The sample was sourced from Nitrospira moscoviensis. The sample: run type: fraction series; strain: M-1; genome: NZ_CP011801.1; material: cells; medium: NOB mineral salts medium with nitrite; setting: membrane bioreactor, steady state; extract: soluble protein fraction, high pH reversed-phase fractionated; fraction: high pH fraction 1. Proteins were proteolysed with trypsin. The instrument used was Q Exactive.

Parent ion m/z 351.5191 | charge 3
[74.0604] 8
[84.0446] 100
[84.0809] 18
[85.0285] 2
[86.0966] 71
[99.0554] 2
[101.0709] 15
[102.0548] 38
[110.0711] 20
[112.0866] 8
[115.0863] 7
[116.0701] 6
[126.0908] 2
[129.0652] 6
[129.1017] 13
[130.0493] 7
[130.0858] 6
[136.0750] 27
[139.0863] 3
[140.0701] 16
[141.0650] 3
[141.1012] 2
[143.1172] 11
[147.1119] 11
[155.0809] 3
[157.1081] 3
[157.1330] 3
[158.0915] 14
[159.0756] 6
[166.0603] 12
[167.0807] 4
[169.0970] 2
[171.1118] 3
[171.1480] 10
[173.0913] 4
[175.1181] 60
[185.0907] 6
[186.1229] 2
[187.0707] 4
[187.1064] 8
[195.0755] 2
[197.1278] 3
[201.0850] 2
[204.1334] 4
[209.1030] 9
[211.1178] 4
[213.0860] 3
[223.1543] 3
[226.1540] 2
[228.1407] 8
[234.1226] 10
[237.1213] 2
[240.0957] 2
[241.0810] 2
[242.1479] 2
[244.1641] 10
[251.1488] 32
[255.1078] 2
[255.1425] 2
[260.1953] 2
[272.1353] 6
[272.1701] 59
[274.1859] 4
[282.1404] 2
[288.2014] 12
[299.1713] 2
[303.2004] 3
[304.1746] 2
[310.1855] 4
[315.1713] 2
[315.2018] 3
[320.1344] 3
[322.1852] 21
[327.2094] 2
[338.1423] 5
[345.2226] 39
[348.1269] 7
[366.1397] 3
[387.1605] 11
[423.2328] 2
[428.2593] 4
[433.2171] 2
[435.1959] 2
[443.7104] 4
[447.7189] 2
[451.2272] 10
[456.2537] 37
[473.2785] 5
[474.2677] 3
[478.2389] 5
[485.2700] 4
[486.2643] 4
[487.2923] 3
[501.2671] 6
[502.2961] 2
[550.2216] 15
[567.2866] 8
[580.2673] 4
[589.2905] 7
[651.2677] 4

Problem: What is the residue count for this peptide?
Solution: 9 residues in total.

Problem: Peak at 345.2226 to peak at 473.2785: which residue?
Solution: For a gap of 128.0559, the match is glutamine (Q), with residue mass 128.0586.

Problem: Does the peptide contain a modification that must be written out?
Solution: No, nothing to report.

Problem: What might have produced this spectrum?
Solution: IHAEEQGLR - confident

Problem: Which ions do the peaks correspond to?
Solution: 84.0446 = imm. E-H2O, 86.0966 = imm. L/I, 175.1181 = y1, 345.2226 = y3, 102.0548 = imm. E, 456.2537 = y4-NH3, 251.1488 = b2, 322.1852 = b3, 110.0711 = imm. H, 101.0709 = imm. Q, 158.0915 = y1-NH3, 288.2014 = y2, 451.2272 = b4, 112.0866 = imm. R-NH3, 473.2785 = y4, 338.1423 = internal HAE, 580.2673 = b5, 223.1543 = a2, 157.1081 = y1-H2O, 320.1344 = internal HAE-H2O, 327.2094 = y3-H2O, 433.2171 = b4-H2O, 423.2328 = a4, 304.1746 = b3-H2O, 299.1713 = internal QGL

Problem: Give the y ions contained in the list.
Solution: y1, y2, y3 and y4.

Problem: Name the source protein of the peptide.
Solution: Nitrogen assimilation regulatory protein NtrX (ntrX, A0A0K2G9K9), residues 328 to 336.

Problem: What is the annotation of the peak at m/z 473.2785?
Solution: You are looking at y4 at m/z 473.2785, which corresponds to the last 4 residues (QGLR), charge 1+.

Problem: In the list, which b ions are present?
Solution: b2, b3, b4 and b5.